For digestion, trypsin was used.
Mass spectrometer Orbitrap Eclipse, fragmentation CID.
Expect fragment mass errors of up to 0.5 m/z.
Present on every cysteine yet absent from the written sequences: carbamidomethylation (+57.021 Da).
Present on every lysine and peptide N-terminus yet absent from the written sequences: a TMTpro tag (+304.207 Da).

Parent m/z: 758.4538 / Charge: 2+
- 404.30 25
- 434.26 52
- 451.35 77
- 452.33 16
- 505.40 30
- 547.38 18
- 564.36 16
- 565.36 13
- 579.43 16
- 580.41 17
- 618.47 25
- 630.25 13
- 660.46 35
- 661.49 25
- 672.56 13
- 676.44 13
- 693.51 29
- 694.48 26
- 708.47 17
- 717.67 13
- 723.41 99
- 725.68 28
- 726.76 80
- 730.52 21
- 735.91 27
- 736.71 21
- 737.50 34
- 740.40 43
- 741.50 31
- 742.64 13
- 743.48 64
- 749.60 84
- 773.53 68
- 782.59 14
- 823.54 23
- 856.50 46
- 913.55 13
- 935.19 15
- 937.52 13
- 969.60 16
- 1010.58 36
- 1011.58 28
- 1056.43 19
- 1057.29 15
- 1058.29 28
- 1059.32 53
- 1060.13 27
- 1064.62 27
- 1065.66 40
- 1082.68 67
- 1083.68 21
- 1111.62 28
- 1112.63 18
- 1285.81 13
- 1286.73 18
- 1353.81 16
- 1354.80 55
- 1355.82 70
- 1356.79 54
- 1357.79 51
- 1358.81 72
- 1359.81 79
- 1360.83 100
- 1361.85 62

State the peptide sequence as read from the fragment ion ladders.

Taking the precursor at m/z 758.4538 with its charge of 2+, we get a neutral mass of 1514.893 Da.

y fragments, read from the C-terminus, starting with one water and one proton (19.018):
y1 451.35: +432.33 = K(+304.21)
y2 579.43: +128.08 = Q
y3 693.51: +114.08 = N
y4 856.50: +162.99 = Y
y5 969.60: +113.10 = L/I
y6 1082.68: +113.08 = L/I
From the last y ion up to MH+: 433.22 = E with the terminal +304.21

Take a proton (1.007) as the start and read the b series from the N-terminus:
b1 434.26: +433.25 = E with the terminal +304.21
b2 547.38: +113.12 = L/I
b3 660.46: +113.08 = L/I
b4 823.54: +163.08 = Y
b5 937.52: +113.98 = N
b6 1065.66: +128.14 = Q
Beyond the last b ion, up to the whole peptide (MH+, less water): 432.23 = K(+304.21)

The match is ELIYNQK (calculated mass 1514.895 Da). The mass differences alone cannot distinguish L from I.

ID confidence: confident, 99%
Matched peaks: b1 at 434.26, y1 at 451.35, y1 iso1 at 452.33, b2 at 547.38, y2 at 579.43, b3 at 660.46, y3-17 at 676.44, y3 at 693.51, precursor-18(2+) at 749.60, b4 at 823.54, y4 at 856.50, b5 at 937.52, y5 at 969.60, b6 at 1065.66, y6 at 1082.68, y6 iso1 at 1083.68